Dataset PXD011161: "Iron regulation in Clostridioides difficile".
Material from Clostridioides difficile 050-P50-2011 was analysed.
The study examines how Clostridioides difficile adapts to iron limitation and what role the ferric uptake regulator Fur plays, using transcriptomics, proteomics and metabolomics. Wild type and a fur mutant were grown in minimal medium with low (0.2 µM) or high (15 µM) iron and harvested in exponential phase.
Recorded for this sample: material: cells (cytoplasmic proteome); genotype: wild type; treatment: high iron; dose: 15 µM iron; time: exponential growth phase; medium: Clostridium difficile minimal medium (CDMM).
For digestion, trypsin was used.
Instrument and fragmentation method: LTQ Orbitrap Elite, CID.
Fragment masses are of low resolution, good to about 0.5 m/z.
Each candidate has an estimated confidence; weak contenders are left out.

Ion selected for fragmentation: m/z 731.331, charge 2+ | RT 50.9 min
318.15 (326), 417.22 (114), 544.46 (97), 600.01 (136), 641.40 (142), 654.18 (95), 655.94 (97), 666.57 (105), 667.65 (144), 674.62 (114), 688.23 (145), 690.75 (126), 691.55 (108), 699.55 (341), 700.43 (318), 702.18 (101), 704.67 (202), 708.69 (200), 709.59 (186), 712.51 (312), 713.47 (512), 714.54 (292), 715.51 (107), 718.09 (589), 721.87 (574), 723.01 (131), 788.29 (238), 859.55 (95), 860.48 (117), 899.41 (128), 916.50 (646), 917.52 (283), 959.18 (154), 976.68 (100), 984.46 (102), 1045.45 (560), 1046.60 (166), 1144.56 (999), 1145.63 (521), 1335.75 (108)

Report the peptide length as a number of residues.
The peptide is 13 residues long.

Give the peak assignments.
b3 318.15
b4 417.22
y5 641.40
precursor-18^2+ 721.87
y6 788.29
y7 859.55
y8-17 899.41
y8 916.50
y8 13C 917.52
b9 984.46
y9 1045.45
y9 13C 1046.60
y10 1144.56
y10 13C 1145.63

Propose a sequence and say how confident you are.
M(ox)GIVEGAFYDESK (confidence 0.99)

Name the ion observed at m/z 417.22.
m/z 417.22: b4, the first 4 residues (MGIV), charge 1+.

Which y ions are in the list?
y5, y6, y7, y8, y9 and y10.